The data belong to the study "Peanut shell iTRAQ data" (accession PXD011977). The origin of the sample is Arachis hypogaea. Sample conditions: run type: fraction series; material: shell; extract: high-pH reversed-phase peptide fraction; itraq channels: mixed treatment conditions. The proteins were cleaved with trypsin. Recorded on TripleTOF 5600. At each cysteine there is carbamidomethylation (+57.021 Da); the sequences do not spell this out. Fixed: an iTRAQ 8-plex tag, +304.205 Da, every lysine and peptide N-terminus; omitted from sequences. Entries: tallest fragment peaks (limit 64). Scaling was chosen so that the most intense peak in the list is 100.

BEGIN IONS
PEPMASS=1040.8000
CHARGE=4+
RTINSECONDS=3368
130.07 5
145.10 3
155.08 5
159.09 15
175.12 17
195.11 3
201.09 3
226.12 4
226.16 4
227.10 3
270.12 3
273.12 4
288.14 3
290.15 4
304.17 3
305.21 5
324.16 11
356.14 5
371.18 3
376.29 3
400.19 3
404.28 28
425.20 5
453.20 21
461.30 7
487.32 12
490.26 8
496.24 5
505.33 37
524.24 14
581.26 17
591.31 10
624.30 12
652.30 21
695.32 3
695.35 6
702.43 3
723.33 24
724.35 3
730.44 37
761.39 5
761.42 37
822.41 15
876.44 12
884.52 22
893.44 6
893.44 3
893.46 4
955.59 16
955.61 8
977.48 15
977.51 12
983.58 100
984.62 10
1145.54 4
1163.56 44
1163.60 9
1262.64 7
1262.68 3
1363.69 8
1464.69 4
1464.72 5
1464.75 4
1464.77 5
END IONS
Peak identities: 175.12: y1 +R | 305.21: intact tag
Candidates:
#1 MCSASVARPTANAATRPASVATRPANVVTRPTTVAM[Oxidation]R - very weak, 35%
Measured neutral mass: 4159.171 Da